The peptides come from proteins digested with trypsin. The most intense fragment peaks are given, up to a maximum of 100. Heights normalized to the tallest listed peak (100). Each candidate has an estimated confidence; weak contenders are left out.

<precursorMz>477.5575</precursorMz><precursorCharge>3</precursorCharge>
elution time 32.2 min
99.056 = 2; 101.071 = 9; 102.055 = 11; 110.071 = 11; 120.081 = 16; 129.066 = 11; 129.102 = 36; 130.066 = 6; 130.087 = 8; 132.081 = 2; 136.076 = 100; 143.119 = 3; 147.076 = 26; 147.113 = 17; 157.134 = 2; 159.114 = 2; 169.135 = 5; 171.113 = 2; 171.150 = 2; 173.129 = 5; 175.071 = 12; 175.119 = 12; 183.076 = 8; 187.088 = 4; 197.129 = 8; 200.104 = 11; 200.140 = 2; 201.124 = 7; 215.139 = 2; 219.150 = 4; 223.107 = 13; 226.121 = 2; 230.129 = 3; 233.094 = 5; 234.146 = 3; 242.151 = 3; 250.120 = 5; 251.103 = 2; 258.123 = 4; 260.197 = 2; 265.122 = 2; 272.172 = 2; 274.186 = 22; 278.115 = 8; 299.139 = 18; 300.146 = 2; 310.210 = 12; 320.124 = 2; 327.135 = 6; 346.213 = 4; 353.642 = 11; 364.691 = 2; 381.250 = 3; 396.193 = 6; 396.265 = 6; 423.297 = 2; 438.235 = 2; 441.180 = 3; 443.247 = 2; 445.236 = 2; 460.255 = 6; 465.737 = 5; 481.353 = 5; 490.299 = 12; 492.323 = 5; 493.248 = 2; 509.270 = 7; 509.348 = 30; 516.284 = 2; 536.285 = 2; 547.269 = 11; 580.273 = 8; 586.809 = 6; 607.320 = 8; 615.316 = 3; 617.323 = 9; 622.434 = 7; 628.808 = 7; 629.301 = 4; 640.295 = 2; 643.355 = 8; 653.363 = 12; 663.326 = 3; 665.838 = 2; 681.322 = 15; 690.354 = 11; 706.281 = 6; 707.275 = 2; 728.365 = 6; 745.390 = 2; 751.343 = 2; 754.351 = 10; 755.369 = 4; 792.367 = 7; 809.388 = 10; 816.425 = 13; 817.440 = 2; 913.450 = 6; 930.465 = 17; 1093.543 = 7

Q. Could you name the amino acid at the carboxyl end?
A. K = lysine.

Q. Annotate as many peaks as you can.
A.
147.11: y1 +K
490.30: y4 +TNK
653.36: y5 +Y
816.43: y6 +Y
930.47: y7 +N
465.74: y7^2
1093.54: y8 +Y
547.27: y8^2
628.81: y9^2 +Y
175.07: b2 +SS
129.10: y1-18
130.09: y1-17
913.45: y7-17
320.12: b3-18
147.08: a2
441.18: internal YYN
136.08: imm(Y)

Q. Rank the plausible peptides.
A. SSYYNYYTNKK
Assignment confidence: firm
Another precursor seems to contribute: KAPVLIQTSM(ox)GAAK (3+), giving b2 200.14, b5 509.35, y6 580.27, y7 681.32, y8 809.39